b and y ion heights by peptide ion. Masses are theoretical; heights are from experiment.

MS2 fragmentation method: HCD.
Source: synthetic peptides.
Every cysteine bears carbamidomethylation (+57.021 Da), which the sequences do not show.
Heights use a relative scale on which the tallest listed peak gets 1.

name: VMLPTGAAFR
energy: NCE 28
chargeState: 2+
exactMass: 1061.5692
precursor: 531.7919
mz: [175.1190, 231.1162, 344.2002, 360.1954, 416.7374, 464.2616, 521.2831, 622.3307, 719.3835, 832.4676, 963.5081]
int: [0.010, 0.600, 0.090, 0.470, 0.250, 0.010, 0.070, 0.100, 1.000, 0.230, 0.030]
ann: ["y1", "b2", "b3", "y7++", "y8++", "y4", "y5", "y6", "y7", "y8", "y9"]

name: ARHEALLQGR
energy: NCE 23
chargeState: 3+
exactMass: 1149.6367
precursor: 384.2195
mz: [175.1190, 180.6031, 183.1059, 228.1455, 232.1404, 237.1452, 247.6271, 283.1457, 293.6872, 339.6877, 360.1990, 365.2044, 396.2298, 460.2591, 462.2565, 473.2831, 494.2470, 565.2841, 586.3671, 657.4042, 678.3682, 786.4468, 791.4523]
int: [0.040, 0.020, 0.040, 0.030, 0.210, 0.140, 0.330, 0.980, 0.040, 0.460, 0.910, 0.160, 0.160, 0.050, 0.020, 1.000, 0.140, 0.660, 0.460, 0.130, 0.510, 0.020, 0.050]
ann: ["y1", "y3++", "b3++", "b2", "y2", "y4++", "b4++", "b5++", "y5++", "b6++", "y3", "b3", "b7++", "b8++", "y8++", "y4", "b4", "b5", "y5", "y6", "b6", "y7", "b7"]

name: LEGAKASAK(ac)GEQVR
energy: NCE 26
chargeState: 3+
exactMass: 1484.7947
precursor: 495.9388
mz: [175.1190, 243.1339, 274.1874, 379.7114, 402.2459, 415.2299, 449.7533, 531.2885, 558.3120, 588.3100, 593.8306, 622.3413, 657.3566, 686.8626, 728.3937, 758.4155, 829.4526, 916.4847, 987.5218]
int: [0.020, 0.180, 0.010, 0.040, 0.030, 0.020, 0.010, 0.020, 0.050, 0.200, 0.030, 1.000, 0.020, 0.390, 0.020, 0.040, 0.020, 0.050, 0.050]
ann: ["y1", "b2", "y2", "y6++", "y3", "y7++", "b9++", "y4", "y10++", "y5", "y11++", "y12++", "b7", "y13++", "b8", "y6", "y7", "y8", "y9"]

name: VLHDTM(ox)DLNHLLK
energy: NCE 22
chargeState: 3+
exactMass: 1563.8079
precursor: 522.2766
mz: [147.1128, 213.1598, 260.1969, 312.6950, 350.2187, 357.1680, 369.2371, 373.2809, 414.6815, 426.7505, 465.2456, 471.2235, 500.2682, 510.3398, 550.7921, 596.7744, 608.3055, 624.3828, 653.3165, 676.8350, 709.8585, 733.3770, 828.3557, 852.4938]
int: [0.212, 0.308, 0.096, 0.019, 0.154, 0.038, 0.173, 0.038, 0.115, 0.019, 0.038, 0.038, 0.019, 0.058, 0.096, 0.096, 0.250, 0.154, 0.154, 1.000, 0.192, 0.096, 0.096, 0.038]
ann: ["y1", "b2", "y2", "y5++", "b3", "b6++", "y6++", "y3", "b7++", "y7++", "b4", "b8++", "y8++", "y4", "y9++", "b10++", "y10++", "y5", "b11++", "y11++", "b12++", "y12++", "b7", "y7"]

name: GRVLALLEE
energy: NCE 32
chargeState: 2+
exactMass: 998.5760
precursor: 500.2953
mz: [148.0604, 214.1299, 277.1030, 305.7054, 313.1983, 390.1871, 426.2823, 497.3195, 610.4035, 723.4875, 852.5302]
int: [0.350, 0.020, 0.080, 0.020, 0.010, 0.020, 0.040, 0.230, 1.000, 0.730, 0.330]
ann: ["y1", "b2", "y2", "b6++", "b3", "y3", "b4", "b5", "b6", "b7", "b8"]

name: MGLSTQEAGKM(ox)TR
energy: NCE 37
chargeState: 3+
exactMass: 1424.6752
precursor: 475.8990
mz: [175.1190, 189.0692, 212.1047, 276.1666, 302.1533, 304.6629, 340.1814, 389.1853, 404.7027, 423.2020, 468.7320, 519.2559, 551.2970, 562.7719, 608.3185, 619.3139, 647.8246, 679.3556, 808.3982, 936.4567, 1037.5044, 1124.5365]
int: [0.351, 0.740, 0.130, 0.195, 0.117, 0.091, 0.117, 0.026, 0.078, 0.247, 0.182, 0.312, 0.156, 0.468, 0.792, 0.065, 0.169, 1.000, 0.896, 0.351, 0.117, 0.117]
ann: ["y1", "b2", "y3++", "y2", "b3", "y5++", "y6++", "b4", "y7++", "y3", "y8++", "y9++", "y4", "y10++", "y5", "y11++", "y12++", "y6", "y7", "y8", "y9", "y10"]

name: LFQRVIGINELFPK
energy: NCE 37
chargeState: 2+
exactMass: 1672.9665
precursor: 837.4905
mz: [147.1128, 244.1656, 261.1598, 389.2183, 391.2340, 407.7503, 464.2924, 504.3181, 521.3138, 545.3195, 585.8351, 644.3879, 757.4719, 814.4934, 917.5091, 927.5775, 1041.6204, 1170.6630, 1283.7471, 1430.8154]
int: [0.260, 1.000, 0.040, 0.010, 0.160, 0.010, 0.010, 0.030, 0.040, 0.070, 0.090, 0.060, 0.140, 0.120, 0.010, 0.190, 0.150, 0.620, 0.190, 0.170]
ann: ["y1", "y2", "b2", "b3", "y3", "b7++", "b8++", "y4", "b9++", "b4", "b10++", "b5", "b6", "b7", "y8", "b8", "b9", "b10", "b11", "b12"]

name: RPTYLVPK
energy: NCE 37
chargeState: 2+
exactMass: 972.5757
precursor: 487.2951
mz: [147.1128, 244.1656, 254.1611, 316.1818, 343.2340, 355.2088, 518.2722, 631.3562, 730.4246]
int: [0.292, 1.000, 0.022, 0.011, 0.022, 0.022, 0.326, 0.843, 0.573]
ann: ["y1", "y2", "b2", "b5++", "y3", "b3", "b4", "b5", "b6"]

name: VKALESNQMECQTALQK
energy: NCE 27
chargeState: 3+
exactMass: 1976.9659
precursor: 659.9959
mz: [147.1128, 228.1707, 275.1714, 299.2078, 371.7083, 388.2554, 412.2918, 424.7184, 435.7376, 459.2926, 541.3344, 560.3402, 565.7792, 618.7892, 688.3988, 742.4094, 840.3900, 848.4294, 870.4680, 977.4720, 1001.5084, 1108.5126, 1130.5510, 1290.5817]
int: [0.490, 0.080, 0.200, 0.060, 0.090, 0.240, 0.110, 0.180, 0.220, 0.230, 0.130, 0.400, 0.080, 0.060, 0.240, 0.190, 0.070, 1.000, 0.450, 0.820, 0.100, 0.380, 0.100, 0.070]
ann: ["y1", "b2", "y2", "b3", "b7++", "y3", "b4", "y7++", "b8++", "y4", "b5", "y5", "b10++", "y10++", "y6", "b7", "y14++", "y7", "b8", "y8", "b9", "y9", "b10", "b11"]

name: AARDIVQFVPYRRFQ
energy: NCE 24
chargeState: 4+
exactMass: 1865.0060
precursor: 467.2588
mz: [143.0815, 207.6084, 257.1416, 264.1505, 289.4926, 299.1826, 313.6847, 377.7140, 414.2096, 433.7352, 447.2472, 451.2481, 483.2694, 527.2936, 556.8036, 575.3179, 598.9969, 620.8329, 626.3621, 670.3671, 754.4206]
int: [0.010, 0.070, 0.040, 0.100, 0.020, 0.020, 0.140, 0.090, 0.210, 0.370, 0.040, 0.020, 0.170, 0.810, 0.810, 0.020, 0.030, 1.000, 0.230, 0.050, 0.030]
ann: ["b2", "b4++", "y5+++", "b5++", "y6+++", "b3", "b6++", "b7++", "b4", "y6++", "y10+++", "b8++", "y7++", "b5", "y8++", "y13+++", "y14+++", "y9++", "b6", "y10++", "b7"]

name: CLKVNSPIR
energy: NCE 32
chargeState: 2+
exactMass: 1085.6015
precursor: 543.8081
mz: [175.1190, 251.1463, 274.1220, 385.2558, 402.2169, 407.2507, 463.7927, 472.2878, 501.2854, 586.3307, 615.3283, 685.3992, 702.3604, 813.4941, 926.5782]
int: [0.338, 0.070, 0.253, 0.113, 0.070, 0.423, 0.113, 0.141, 0.183, 0.662, 0.028, 1.000, 0.028, 0.831, 0.056]
ann: ["y1", "b4++", "b2", "y3", "b3", "y7++", "y8++", "y4", "b4", "y5", "b5", "y6", "b6", "y7", "y8"]